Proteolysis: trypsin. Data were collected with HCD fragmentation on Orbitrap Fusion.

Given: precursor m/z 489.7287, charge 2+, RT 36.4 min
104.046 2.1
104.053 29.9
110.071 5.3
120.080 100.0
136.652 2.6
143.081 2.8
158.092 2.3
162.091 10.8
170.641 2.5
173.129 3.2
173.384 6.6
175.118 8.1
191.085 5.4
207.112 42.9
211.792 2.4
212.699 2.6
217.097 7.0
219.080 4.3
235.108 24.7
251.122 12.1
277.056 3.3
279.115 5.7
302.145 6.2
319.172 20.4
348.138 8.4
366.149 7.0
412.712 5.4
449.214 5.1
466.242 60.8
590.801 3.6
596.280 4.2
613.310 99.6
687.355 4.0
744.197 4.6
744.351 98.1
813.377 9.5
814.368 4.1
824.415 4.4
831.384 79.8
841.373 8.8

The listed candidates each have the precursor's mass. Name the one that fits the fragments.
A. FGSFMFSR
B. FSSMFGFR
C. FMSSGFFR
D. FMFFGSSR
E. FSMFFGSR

The answer is E. Per candidate, the matched b and y ions number 2 for A, 4 for B, 5 for C, 3 for D and 8 for E.

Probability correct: 0.99
Peak identities: y1 at 175.12; y3 at 319.17; y4 at 466.24; y5 at 613.31; y6 at 744.35; y7 at 831.38; b2 at 235.11; b3 at 366.15; y1-NH3 at 158.09; y3-NH3 at 302.15; y4-NH3 at 449.21; y5-NH3 at 596.28; y7-H2O at 813.38; b2-H2O at 217.10; b3-H2O at 348.14; a2 at 207.11; int(SM-CO) at 191.09; int(SM) at 219.08; int(MF-CO) at 251.12; int(MF) at 279.12; imm. M at 104.05; imm. F at 120.08